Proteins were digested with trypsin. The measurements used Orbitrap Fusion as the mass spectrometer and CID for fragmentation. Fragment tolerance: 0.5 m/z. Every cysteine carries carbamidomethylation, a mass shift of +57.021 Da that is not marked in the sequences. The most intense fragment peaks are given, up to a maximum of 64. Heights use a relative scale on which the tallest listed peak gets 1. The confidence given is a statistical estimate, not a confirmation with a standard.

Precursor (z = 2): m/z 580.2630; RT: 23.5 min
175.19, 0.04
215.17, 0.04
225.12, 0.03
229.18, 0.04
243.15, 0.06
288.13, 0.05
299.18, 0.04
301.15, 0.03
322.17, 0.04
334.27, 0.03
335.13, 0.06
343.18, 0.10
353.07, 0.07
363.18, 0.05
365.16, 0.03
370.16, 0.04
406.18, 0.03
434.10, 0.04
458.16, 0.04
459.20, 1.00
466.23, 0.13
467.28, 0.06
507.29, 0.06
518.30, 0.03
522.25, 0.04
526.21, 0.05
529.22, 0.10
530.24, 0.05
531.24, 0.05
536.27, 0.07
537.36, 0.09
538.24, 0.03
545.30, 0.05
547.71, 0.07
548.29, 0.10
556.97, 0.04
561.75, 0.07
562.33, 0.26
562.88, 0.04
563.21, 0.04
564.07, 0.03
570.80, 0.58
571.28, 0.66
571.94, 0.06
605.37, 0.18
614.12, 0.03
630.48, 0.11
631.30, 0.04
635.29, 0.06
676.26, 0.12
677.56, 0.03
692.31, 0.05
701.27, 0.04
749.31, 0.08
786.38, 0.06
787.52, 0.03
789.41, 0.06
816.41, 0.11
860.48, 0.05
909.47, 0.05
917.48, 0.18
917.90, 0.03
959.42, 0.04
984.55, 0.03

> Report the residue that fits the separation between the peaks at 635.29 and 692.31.
The distance between the peaks is 57.02, which fits the residue mass of glycine (G), 57.02.

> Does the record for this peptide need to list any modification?
The answer is no.

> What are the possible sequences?
* ELPAGGSDEER - 99%

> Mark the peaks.
175.19 is y1+ | 215.17 is a2+ | 225.12 is b2-H2O+ | 243.15 is b2+ | 322.17 is b3-H2O+ | 459.20 is y9++ | 507.29 is b6-H2O+ | 548.29 is y4+ | 571.28 is prec-H2O++ | 635.29 is y5+ | 692.31 is y6+ | 749.31 is y7+ | 917.48 is y9+

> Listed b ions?
b2.